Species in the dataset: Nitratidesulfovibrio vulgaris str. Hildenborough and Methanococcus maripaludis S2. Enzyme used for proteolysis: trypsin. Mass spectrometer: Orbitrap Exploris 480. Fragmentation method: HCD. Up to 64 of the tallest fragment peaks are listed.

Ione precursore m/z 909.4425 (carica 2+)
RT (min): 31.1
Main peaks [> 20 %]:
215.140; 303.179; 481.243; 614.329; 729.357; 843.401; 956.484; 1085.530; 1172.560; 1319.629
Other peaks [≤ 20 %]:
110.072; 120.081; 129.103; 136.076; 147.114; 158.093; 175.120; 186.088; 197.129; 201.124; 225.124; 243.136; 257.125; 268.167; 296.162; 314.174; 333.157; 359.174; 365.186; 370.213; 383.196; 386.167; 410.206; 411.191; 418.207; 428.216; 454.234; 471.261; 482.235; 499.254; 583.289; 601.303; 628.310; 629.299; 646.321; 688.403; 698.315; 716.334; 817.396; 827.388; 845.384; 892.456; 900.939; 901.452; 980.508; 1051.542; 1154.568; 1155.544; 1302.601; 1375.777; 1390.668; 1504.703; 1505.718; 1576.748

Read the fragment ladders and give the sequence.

Precursor neutral mass is 1816.870 Da (m/z 909.4425, charge state 2+).

The y ladder begins at 19.018 (water plus a proton) and is read from the C-terminus:
y1 175.120: +156.102 = R
y2 303.179: +128.059 = Q
y3 418.207: +115.028 = D
y5 614.329: +196.122 = a gap that fits P + V (order open)
y6 729.357: +115.028 = D
y7 843.401: +114.044 = N
y8 956.484: +113.083 = L/I
y9 1085.530: +129.046 = E
y10 1172.560: +87.030 = S
y11 1319.629: +147.069 = F
y12 1390.668: +71.039 = A
y13 1504.703: +114.035 = N
Gap between the last y ion and the whole peptide (MH+): 313.17 = a gap, not read here

b ladder (N-terminus first), start = proton (1.007):
b2 243.136: +242.129 = a gap that fits E + L/I, or K + N (order open)
b3 314.174: +71.038 = A
b4 428.216: +114.042 = N
b5 499.254: +71.038 = A
b6 646.321: +147.067 = F

Combined: <gap 242.129>ANAFSELND<gap 196.122>DQR. These steps give only the mass of each gap. Each L may be isoleucine.

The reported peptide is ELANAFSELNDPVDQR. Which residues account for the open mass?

242.129 Da is EL, whose residues add up to 242.127.
196.122 Da is PV, whose residues add up to 196.121.
Peptide mass: 1816.859 Da (calculated).

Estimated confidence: firm, 99%
Annotated peaks:
120.081  imm. F
158.093  y1-NH3
175.120  y1
186.088  AN internal
197.129  PV internal
215.140  a2
225.124  b2-H2O
243.136  b2
257.125  ANA internal
296.162  b3-H2O
303.179  y2
314.174  b3
333.157  NAF internal
370.213  LANA internal
410.206  b4-H2O
411.191  b4-NH3
418.207  y3
428.216  b4
471.261  a5
481.243  b5-H2O
499.254  b5
614.329  y5
628.310  b6-H2O
629.299  b6-NH3
646.321  b6
716.334  b7-NH3
729.357  y6
843.401  y7
956.484  y8
1085.530  y9
1155.544  y10-NH3
1172.560  y10
1302.601  y11-NH3
1319.629  y11
1390.668  y12
1504.703  y13
1505.718  y13 M+1